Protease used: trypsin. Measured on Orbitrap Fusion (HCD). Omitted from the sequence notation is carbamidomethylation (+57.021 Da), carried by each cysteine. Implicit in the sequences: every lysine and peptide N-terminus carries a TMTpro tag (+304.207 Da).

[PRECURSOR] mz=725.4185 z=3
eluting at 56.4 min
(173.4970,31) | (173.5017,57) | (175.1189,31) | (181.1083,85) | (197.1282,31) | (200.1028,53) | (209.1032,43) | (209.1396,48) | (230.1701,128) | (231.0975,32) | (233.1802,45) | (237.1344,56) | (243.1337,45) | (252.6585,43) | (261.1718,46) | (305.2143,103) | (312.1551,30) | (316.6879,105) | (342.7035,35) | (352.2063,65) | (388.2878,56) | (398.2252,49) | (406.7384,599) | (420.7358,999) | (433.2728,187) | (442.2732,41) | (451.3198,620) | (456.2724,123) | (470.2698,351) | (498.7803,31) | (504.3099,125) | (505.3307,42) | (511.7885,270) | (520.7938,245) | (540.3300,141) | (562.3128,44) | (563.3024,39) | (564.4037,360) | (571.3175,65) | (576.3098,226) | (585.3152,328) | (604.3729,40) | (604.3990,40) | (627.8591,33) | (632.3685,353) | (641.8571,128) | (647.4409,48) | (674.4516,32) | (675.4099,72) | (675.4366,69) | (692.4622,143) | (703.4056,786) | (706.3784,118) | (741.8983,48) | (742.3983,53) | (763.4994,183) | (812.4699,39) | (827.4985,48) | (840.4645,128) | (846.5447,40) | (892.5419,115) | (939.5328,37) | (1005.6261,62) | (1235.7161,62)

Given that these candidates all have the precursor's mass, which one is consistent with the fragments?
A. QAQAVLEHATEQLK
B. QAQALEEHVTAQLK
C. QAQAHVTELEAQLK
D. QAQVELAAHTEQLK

Answer: C
Matched ions (b and y): 8 for A, 10 for B, 20 for C and 7 for D.

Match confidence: confident, 99%
Peak assignments: 181.1083 [int AH-CO] | 200.1028 [int AQ] | 209.1032 [int AH] | 209.1396 [int HV-CO] | 231.0975 [int TE] | 237.1344 [int HV] | 243.1337 [int EL] | 305.2143 [intact tag] | 420.7358 [b5^2+] | 433.2728 [b1] | 451.3198 [y1] | 470.2698 [b6^2+] | 504.3099 [b2] | 511.7885 [b7-H2O^2+] | 520.7938 [b7^2+] | 564.4037 [y2] | 576.3098 [b8-H2O^2+] | 585.3152 [b8^2+] | 604.3729 [a3] | 632.3685 [b3] | 641.8571 [b9^2+] | 674.4516 [y3-H2O] | 675.4099 [a4] | 675.4366 [y3-NH3] | 692.4622 [y3] | 703.4056 [b4] | 706.3784 [b10^2+] | 741.8983 [b11^2+] | 742.3983 [b11^2+ isotope] | 763.4994 [y4] | 812.4699 [a5] | 840.4645 [b5] | 892.5419 [y5] | 939.5328 [b6] | 1005.6261 [y6] | 1235.7161 [y8]